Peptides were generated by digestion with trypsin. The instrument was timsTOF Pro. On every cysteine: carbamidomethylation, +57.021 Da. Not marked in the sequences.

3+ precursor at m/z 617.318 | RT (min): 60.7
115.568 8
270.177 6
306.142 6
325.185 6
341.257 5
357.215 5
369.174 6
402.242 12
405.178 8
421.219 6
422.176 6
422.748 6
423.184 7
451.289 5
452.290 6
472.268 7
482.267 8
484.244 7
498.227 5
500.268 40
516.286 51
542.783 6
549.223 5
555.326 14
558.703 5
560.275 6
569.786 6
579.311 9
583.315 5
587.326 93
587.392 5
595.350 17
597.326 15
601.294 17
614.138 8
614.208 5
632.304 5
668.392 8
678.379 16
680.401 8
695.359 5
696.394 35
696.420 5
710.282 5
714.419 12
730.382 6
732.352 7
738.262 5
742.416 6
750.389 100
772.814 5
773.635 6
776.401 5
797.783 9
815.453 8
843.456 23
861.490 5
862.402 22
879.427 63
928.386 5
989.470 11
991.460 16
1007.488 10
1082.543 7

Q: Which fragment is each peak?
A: 402.242 is y3, 516.286 is y4, 587.326 is y5, 750.389 is y6, 879.427 is y7, 1007.488 is y8, 500.268 is b4, 597.326 is b5, 696.394 is b6, 843.456 is b7, 632.304 is b10 2+, 862.402 is y7-NH3, 989.470 is y8-H2O, 482.267 is b4-H2O, 579.311 is b5-H2O, 678.379 is b6-H2O, 1082.543 is b9-H2O, 668.392 is a6, 405.178 is FQE internal, 601.294 is PVFQE internal

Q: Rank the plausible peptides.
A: EKLEPVFQEYANLNR
Match confidence: 99%
Competing matches: none found

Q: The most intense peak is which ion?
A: The ion y6 accounts for m/z 750.389: the last 6 residues (YANLNR), charge 1+.

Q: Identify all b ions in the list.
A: b4, b5, b6, b7 and b10.

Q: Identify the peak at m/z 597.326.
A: The m/z 597.326 peak is b5, meaning the first 5 residues (EKLEP), charge 1+.

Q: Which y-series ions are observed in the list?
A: y3, y4, y5, y6, y7 and y8.